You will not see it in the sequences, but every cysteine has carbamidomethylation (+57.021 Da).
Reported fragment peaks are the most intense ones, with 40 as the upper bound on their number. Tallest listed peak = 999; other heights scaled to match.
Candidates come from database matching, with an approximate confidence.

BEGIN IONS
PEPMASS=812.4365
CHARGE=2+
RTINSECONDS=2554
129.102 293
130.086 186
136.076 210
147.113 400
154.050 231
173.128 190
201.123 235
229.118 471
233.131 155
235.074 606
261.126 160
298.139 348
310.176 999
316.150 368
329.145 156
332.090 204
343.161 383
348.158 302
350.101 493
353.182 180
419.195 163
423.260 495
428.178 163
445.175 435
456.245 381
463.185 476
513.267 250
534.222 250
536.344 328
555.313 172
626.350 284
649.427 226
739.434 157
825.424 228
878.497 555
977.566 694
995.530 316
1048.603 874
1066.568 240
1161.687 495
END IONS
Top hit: IDSM[+15.9949]LAVNDLLIYK
Probability: 0.99
Modifications: oxidation on M4; Monoisotopic mass: 1622.8589 Da; Mass error: -0.3 ppm; Protein match: Prolow-density lipoprotein receptor-related protein 1-like beta-propeller domain-containing protein (Cthe_2422, A3DI45); Residues: 162-175; Organism: Acetivibrio thermocellus
Marked peaks: 147.113 (y1); 310.176 (y2); 423.260 (y3); 536.344 (y4); 649.427 (y5); 878.497 (y7); 977.566 (y8); 1048.603 (y9); 1161.687 (y10); 229.118 (b2); 316.150 (b3); 463.185 (b4); 129.102 (y1-H2O); 130.086 (y1-NH3); 298.139 (b3-H2O); 445.175 (b4-H2O); 201.123 (a2); 233.131 (int M[+15.9949]L-CO); 235.074 (int SM[+15.9949]); 261.126 (int M[+15.9949]L); 329.145 (int VND); 332.090 (int DSM[+15.9949]-H2O); 343.161 (int NDL); 348.158 (int SM[+15.9949]L); 350.101 (int DSM[+15.9949]); 419.195 (int SM[+15.9949]LA); 456.245 (int NDLL); 136.076 (Y immonium)

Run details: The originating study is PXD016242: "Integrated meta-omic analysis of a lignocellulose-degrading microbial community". Digest: trypsin. Instrument: Q Exactive, HCD.